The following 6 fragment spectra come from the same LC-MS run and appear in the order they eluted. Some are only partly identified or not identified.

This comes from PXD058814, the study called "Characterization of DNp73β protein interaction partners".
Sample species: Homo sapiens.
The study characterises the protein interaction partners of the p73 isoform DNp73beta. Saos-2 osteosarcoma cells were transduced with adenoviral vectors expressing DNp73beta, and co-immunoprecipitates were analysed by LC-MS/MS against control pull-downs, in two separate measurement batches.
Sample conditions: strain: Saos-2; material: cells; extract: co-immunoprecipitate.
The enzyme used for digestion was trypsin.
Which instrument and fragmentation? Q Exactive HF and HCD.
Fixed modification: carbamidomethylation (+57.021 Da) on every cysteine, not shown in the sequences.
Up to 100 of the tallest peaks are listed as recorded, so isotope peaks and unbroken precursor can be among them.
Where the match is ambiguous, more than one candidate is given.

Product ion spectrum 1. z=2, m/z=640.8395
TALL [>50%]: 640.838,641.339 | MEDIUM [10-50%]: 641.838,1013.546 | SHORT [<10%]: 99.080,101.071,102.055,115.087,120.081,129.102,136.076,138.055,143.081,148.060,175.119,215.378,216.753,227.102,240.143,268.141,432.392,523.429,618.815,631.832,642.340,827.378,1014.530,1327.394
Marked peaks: none
Candidate sequences: unidentified

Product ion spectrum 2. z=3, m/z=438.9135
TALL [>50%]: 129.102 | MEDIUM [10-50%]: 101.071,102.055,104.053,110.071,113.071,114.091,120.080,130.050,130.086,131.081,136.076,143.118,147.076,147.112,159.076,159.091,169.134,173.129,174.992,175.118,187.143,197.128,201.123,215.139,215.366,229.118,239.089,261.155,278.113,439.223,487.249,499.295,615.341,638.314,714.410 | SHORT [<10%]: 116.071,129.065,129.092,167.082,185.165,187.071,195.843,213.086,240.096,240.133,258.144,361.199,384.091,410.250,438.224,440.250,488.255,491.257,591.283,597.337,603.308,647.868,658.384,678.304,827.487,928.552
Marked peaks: imm(E) (102.055) | y1-18 (129.102) | y1-17 (130.086) | y2^2 (131.081) | y1 (147.112) | a2 (187.143) | b2-18 (197.128) | b2 (215.139) | y2 (261.155)
Candidate sequences:
- LTELGTVDPKNK: 0.65

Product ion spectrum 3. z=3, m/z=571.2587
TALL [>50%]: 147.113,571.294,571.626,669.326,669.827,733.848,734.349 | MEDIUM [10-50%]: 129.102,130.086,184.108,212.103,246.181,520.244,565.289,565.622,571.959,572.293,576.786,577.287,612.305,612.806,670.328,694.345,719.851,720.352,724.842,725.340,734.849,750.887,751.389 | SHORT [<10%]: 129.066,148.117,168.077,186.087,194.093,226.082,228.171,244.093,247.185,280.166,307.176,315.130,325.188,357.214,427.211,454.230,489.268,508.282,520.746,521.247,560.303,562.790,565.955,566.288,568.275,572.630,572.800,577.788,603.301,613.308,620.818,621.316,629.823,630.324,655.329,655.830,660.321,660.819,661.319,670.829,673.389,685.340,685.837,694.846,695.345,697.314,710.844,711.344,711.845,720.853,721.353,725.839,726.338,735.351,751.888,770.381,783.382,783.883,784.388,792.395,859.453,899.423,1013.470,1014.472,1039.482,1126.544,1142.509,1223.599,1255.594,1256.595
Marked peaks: none
Candidate sequences: not identified

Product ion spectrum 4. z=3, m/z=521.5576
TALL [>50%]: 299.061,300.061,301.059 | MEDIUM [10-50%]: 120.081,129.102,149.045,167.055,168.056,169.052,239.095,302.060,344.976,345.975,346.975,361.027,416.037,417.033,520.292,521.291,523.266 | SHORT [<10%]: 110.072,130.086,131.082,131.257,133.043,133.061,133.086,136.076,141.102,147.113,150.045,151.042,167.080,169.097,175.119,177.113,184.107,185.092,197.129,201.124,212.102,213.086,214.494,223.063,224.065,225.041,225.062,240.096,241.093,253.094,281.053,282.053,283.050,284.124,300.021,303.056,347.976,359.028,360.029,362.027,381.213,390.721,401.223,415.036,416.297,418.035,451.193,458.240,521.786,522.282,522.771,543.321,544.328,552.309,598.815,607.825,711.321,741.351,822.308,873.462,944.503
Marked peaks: none
Candidate sequences: unknown

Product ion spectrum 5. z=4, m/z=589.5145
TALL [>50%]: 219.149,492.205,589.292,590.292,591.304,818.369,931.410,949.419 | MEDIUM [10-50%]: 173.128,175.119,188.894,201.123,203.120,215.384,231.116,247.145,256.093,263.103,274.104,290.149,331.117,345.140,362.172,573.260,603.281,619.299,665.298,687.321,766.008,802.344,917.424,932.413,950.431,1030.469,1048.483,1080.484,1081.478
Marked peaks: none
Candidate sequences: no confident match

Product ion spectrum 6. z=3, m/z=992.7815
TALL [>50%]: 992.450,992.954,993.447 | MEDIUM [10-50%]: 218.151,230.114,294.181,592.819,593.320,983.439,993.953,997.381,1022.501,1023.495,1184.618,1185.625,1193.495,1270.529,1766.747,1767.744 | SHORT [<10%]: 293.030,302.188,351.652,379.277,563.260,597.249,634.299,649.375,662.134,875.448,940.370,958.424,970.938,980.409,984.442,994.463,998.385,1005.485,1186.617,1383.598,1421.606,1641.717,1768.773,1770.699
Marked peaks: y2 (294.181) | b11^2 (597.249) | b8 (940.370) | b9 (997.381) | b9 M+1 (998.385) | y8-17 (1005.485) | y8 (1022.501) | y8 M+1 (1023.495) | b11 (1193.495)
Candidate sequences:
- AEEHEESQGPVGMETETINQQLNMFK: 0.60